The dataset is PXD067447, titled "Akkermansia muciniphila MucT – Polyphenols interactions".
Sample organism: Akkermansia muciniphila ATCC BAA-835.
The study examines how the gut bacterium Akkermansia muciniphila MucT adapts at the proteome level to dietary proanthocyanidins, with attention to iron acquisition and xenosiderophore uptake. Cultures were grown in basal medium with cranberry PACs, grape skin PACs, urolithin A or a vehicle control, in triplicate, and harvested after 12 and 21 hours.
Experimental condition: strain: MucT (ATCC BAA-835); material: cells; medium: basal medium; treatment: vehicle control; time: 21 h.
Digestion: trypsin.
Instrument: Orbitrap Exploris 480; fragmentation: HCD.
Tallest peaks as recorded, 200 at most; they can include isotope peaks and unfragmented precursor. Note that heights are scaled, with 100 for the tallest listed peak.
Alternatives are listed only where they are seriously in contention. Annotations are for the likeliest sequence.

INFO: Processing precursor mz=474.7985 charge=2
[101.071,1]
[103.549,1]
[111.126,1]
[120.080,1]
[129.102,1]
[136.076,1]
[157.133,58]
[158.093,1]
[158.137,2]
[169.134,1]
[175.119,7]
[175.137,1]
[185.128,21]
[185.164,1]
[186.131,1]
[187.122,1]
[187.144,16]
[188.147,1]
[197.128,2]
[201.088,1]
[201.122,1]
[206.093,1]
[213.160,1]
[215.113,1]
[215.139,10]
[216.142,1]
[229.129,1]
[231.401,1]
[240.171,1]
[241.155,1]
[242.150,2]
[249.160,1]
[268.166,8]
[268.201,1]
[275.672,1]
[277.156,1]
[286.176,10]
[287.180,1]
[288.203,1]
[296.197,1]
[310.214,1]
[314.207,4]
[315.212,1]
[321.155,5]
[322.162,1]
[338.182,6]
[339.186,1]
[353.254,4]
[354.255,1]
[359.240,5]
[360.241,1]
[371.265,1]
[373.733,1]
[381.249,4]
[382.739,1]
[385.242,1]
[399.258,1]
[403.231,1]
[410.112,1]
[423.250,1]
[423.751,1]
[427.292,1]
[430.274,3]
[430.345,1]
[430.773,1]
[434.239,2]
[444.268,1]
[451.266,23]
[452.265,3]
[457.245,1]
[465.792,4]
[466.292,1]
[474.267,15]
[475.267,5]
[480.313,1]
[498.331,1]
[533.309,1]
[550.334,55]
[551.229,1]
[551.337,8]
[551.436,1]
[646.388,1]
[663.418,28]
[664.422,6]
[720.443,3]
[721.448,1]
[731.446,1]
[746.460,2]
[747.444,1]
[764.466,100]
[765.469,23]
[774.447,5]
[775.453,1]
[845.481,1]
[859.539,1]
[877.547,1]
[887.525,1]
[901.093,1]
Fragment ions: y1 +R at 175.119; y2 +Y at 338.182; y3 +I at 451.266; y4 +V at 550.334; y4^2 at 275.672; y5 +L at 663.418; y6 +T at 764.466; y6^2 at 382.739; y7 +I at 877.547; b2 +AI at 185.128; b3 +T at 286.176; b4 +L at 399.258; b5 +V at 498.331; y1-17 at 158.093; y2-17 at 321.155; y3-17 at 434.239; y4-17 at 533.309; y5-17 at 646.388; y6-18 at 746.460; y6-17 at 747.444; y6-18^2 at 373.733; y7-18 at 859.539; y7-18^2 at 430.274; b3-18 at 268.166; b4-18 at 381.249; b5-18 at 480.313; a2 at 157.133; a4 at 371.265; precursor-18^2 at 465.792; LV-28 internal at 185.164; IT-28 internal at 187.144; IT-18 internal at 197.128; LV internal at 213.160; IT internal at 215.139; IY-28 internal at 249.160; IY internal at 277.156; TLV-18 internal at 296.197; TLV internal at 314.207; ITLV internal at 427.292; imm. Y at 136.076; a2 13C at 158.137; b2 13C at 186.131; IT-28 internal 13C at 188.147; IT internal 13C at 216.142; b3 13C at 287.180; TLV internal 13C at 315.212; y2-17 13C at 322.162; y2 13C at 339.186; y7-18^2 13C at 430.773; y3 13C at 452.265; precursor-18^2 13C at 466.292; y4 13C at 551.337; y5 13C at 664.422; y6 13C at 765.469
Interpretation: AITLVIYR, confident
Modifications: none | Monoisotopic mass: 947.5804 Da | Error: +2.2 ppm | Explained intensity: 88% | Bonds covered: 7 of 7 | Protein: Phosphoribosylaminoimidazole-succinocarboxamide synthase (purC, B2UP00) | Species: Akkermansia muciniphila | Order not shown by the fragments: none